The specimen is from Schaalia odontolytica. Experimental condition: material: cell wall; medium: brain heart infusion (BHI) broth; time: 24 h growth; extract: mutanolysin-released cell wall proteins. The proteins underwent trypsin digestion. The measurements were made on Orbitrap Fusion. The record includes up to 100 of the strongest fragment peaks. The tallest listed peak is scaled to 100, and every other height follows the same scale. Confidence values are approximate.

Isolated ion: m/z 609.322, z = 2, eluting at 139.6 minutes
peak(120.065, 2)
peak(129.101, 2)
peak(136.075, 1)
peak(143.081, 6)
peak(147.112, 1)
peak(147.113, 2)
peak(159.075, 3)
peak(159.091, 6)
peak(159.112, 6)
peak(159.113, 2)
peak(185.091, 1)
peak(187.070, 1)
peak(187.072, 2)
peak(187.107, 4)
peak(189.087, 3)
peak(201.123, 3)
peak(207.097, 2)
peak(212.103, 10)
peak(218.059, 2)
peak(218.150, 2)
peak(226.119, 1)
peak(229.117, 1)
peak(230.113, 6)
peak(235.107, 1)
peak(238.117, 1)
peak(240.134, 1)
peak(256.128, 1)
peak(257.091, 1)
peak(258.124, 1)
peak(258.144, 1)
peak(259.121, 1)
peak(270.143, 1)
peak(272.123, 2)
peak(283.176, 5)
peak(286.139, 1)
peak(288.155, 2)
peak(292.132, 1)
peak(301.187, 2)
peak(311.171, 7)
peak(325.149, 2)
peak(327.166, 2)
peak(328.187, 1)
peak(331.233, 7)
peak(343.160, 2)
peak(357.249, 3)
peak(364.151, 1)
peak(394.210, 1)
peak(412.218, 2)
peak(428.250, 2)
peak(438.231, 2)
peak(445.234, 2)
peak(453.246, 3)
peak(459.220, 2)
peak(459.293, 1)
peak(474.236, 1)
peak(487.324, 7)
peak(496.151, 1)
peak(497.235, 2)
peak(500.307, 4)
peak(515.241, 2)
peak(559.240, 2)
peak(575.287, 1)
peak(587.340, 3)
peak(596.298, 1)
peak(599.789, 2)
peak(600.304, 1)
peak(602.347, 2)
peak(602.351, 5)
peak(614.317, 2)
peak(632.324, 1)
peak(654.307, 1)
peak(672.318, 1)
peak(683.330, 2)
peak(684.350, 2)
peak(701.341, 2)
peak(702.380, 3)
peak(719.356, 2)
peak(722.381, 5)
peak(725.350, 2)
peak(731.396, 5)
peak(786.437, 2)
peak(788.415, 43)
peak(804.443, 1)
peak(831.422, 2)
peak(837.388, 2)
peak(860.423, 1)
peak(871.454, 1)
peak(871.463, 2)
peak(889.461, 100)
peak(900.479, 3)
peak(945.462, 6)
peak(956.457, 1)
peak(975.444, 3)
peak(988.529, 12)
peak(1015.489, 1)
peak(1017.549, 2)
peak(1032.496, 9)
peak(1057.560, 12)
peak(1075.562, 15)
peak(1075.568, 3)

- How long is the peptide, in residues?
  Residues: 13.

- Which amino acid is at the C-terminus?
  Lysine (K)

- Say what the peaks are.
    147.113 y(1) +K
  218.150 y(2) +A
  331.233 y(3) +L
  487.324 y(5) +GV
  602.351 y(6) +D
  731.396 y(7) +E
  788.415 y(8) +G
  889.461 y(9) +T
  445.234 y(9)++
  988.529 y(10) +V
  1075.562 y(11) +S
  143.081 b(2) +AA
  230.113 b(3) +S
  129.101 y(1)-H2O
  201.123 y(2)-NH3
  871.454 y(9)-H2O
  1057.560 y(11)-H2O
  212.103 b(3)-H2O
  311.171 b(4)-H2O
  412.218 b(5)-H2O
  159.075 int AS
  159.113 int SV-CO
  187.072 int GE
  187.107 int SV
  240.134 int ASV-H2O
  258.144 int ASV
  270.143 int SVT-H2O
  272.123 int DGV
  288.155 int SVT

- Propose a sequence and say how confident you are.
  AASVTGEDGVLAK [secure, 99%]